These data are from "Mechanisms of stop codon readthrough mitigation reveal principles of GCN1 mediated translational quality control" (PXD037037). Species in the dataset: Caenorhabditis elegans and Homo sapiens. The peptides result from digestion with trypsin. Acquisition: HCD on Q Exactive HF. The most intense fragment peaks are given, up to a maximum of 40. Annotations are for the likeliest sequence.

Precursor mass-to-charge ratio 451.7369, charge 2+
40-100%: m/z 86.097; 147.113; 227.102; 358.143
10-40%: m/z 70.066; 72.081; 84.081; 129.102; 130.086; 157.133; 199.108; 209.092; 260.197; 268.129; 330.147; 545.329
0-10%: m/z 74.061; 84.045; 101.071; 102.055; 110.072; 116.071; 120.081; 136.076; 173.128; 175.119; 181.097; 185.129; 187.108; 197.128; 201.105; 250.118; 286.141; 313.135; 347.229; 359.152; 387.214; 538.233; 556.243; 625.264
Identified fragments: [(147.113, "y1 +K"), (260.197, "y2 +L"), (347.229, "y3 +S"), (545.329, "y5 +TP"), (358.143, "b3 +(+42.01)-M(+15.99)PA"), (556.243, "b5 +TP"), (129.102, "y1-H2O"), (130.086, "y1-NH3"), (538.233, "b5-H2O"), (625.264, "b6-H2O"), (330.147, "a3"), (181.097, "internal TP-H2O"), (199.108, "internal TP"), (268.129, "internal TPS-H2O"), (286.141, "internal TPS"), (70.066, "P immonium"), (74.061, "T immonium"), (84.081, "K-NH3 immonium"), (86.097, "L/I immonium")]
Rank 1: (+42.01)-M(+15.99)PATPSLK [firm]
Modifications: acetylation on the N-terminus and oxidation on M1
Molecular formula: C39H67N9O13S
Calculated monoisotopic mass: 901.4579 Da
Precursor mass error: +1.5 ppm
Matched intensity: 68%
Species: Homo sapiens
Order taken from the database: M1-A3, T4-P5